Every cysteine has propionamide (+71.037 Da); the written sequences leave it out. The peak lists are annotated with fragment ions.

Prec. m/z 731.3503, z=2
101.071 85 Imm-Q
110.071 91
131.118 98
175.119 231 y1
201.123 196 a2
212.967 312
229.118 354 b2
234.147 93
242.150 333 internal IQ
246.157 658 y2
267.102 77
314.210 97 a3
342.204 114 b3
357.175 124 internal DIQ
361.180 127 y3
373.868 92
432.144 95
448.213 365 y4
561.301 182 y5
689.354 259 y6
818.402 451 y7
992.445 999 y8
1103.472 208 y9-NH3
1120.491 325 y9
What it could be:
- LDIQCEQLSDAR (high)
Modified residues: only the fixed ones
Theoretical neutral mass: 1460.6929 Da
Error: -4.7 ppm
Share of listed intensity explained: 86%
Cleavages seen: 10 of 11
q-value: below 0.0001
Protein match: Ribonuclease inhibitor (RNH1, A0AAA9SSX1)
Location: 77-88
Precursor neutral mass: 1460.686 Da
Order not shown by the fragments: L1-D2

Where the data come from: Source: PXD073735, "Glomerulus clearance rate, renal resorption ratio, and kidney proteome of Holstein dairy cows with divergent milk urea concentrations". The biological material was derived from Bos taurus. The peptides come from proteins digested with trypsin. Instrument | Q Exactive HF.